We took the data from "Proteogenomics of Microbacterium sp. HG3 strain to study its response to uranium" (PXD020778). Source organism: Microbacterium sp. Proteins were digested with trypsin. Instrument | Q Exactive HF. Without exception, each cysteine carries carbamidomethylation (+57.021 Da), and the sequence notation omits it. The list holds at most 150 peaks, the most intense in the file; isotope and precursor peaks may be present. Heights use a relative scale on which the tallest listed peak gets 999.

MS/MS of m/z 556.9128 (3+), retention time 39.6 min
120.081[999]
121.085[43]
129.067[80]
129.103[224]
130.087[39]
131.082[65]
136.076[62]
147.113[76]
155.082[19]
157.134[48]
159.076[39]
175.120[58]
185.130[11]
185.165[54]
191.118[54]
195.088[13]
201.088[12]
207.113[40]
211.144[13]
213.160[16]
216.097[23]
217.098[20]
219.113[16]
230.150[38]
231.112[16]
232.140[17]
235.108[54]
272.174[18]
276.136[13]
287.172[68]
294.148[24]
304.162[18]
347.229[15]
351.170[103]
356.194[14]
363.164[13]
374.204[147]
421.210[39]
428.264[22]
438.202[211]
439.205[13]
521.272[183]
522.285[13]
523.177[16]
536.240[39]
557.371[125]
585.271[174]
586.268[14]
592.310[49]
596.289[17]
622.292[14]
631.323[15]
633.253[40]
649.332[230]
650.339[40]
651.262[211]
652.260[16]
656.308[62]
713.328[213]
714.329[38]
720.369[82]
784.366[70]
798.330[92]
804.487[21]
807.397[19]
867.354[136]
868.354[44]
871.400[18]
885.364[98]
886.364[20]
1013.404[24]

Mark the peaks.
Imm-F 120.081, Imm-F 13C 121.085, internal AG 129.067, y1-H2O 129.103, y1-NH3 130.087, internal SA-CO 131.082, Imm-Y 136.076, y1 147.113, internal SA 159.076, internal AF-CO 191.118, internal FS-CO 207.113, internal SAG 216.097, internal FS-H2O 217.098, internal AF 219.113, y2-CH4SO 230.150, internal FS 235.108, y2-H2O 276.136, y3-CH4SO 287.172, y2 294.148, y3 351.170, internal FSAG 363.164, y4-CH4SO 374.204, b3 421.210, y4 438.202, y4 13C 439.205, y5-CH4SO 521.272, b4 536.240, y5 585.271, y6-CH4SO 592.310, b5-H2O 633.253, y7-CH4SO 649.332, y7-CH4SO 13C 650.339, b5 651.262, b5 13C 652.260, y6 656.308, y7 713.328, y7 13C 714.329, y8-CH4SO 720.369, y8 784.366, b6 798.330, y9-CH4SO 807.397, b7-H2O 867.354, b7-H2O 13C 868.354, y9 871.400, b7 885.364, b7 13C 886.364

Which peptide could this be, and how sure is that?
KYEDDFSAGAFSGM[Oxidation]K (very strong, 99%)

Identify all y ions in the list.
y1, y2, y3, y4, y5, y6, y7, y8 and y9.

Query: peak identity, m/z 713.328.
That's y7 at m/z 713.328, in other words the last 7 residues (GAFSGMK), charge 1+.